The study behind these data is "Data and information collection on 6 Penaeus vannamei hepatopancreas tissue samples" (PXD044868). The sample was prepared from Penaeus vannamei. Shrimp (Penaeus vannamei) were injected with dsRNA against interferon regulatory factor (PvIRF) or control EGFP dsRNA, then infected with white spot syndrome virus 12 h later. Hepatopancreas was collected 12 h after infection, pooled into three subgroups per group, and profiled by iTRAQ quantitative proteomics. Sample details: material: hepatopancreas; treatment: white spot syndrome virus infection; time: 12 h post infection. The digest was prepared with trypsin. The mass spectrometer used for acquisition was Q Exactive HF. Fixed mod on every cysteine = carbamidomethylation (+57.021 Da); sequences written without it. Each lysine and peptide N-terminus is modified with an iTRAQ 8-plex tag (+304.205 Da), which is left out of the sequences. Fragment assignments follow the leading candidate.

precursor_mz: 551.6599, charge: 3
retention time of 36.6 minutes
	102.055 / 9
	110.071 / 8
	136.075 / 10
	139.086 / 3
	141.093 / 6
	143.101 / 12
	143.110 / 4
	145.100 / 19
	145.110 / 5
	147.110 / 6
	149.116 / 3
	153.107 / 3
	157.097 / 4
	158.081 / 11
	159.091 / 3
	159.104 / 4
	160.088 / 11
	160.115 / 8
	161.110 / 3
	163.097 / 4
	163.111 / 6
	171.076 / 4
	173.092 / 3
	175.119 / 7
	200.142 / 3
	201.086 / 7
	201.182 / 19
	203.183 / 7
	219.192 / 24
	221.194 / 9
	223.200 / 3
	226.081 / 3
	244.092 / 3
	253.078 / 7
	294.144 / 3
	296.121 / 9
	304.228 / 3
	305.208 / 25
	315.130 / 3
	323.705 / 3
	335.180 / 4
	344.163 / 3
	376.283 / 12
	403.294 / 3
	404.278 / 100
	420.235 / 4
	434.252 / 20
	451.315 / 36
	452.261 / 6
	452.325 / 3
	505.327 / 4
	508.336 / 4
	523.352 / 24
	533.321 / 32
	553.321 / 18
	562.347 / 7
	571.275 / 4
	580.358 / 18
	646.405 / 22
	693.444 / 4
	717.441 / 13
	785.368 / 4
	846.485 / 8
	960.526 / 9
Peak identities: [(451.315, "y1 +K"), (580.358, "y2 +E"), (693.444, "y3 +L"), (434.252, "b1 +E"), (533.321, "b2 +V"), (646.405, "b3 +I"), (717.441, "b4 +A"), (846.485, "b5 +E"), (960.526, "b6 +N"), (562.347, "y2-H2O"), (505.327, "a2"), (315.130, "int(AEN)"), (102.055, "E immonium")]
Candidate sequences: {"EVIAENLEK": 0.99}
Molecular formula: C59[13C]14H125N17[15N]2O23 | Calculated monoisotopic mass: 1651.9606 Da | Error: -1.7 ppm | Share of listed intensity explained: 29% | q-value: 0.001 | Species: Penaeus vannamei